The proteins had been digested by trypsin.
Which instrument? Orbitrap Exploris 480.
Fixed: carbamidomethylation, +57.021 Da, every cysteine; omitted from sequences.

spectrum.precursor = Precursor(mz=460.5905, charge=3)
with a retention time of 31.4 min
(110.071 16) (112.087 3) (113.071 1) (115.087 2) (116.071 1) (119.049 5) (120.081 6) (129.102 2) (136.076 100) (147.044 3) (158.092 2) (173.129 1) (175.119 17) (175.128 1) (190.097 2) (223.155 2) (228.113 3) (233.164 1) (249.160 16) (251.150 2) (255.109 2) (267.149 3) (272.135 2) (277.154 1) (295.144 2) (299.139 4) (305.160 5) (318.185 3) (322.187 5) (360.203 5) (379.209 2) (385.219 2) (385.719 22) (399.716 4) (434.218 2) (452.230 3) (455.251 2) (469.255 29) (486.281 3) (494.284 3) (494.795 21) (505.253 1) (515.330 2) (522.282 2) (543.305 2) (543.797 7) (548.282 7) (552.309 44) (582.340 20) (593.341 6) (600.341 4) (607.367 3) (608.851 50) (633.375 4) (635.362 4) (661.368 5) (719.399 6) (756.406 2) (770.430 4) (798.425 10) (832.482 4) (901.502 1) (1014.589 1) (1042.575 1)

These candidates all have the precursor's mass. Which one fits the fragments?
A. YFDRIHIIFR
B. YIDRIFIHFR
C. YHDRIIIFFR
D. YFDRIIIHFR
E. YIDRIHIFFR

YIDRIHIFFR, option E. b and y ions matched: 3 for A, 11 for B, 7 for C, 3 for D and 15 for E.

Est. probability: 99%
Fragment ions:
ion	m/z
immonium H	110.071
immonium R-NH3	112.087
immonium F	120.081
immonium Y	136.076
y1-NH3	158.092
y1	175.119
int IH-CO	223.155
a2	249.160
int IH	251.150
int FF-CO	267.149
int DR	272.135
b2	277.154
int FF	295.144
y2-NH3	305.160
y2	322.187
y5++	360.203
int IDR	385.219
b6++	399.716
y3-NH3	452.230
y3	469.255
y7-NH3++	486.281
y7++	494.795
int DRIH	522.282
y8-H2O++	543.305
y8-NH3++	543.797
b4	548.282
y8++	552.309
y4	582.340
y9-NH3++	600.341
y9++	608.851
a5	633.375
b5	661.368
y5	719.399
a6	770.430
b6	798.425
y6	832.482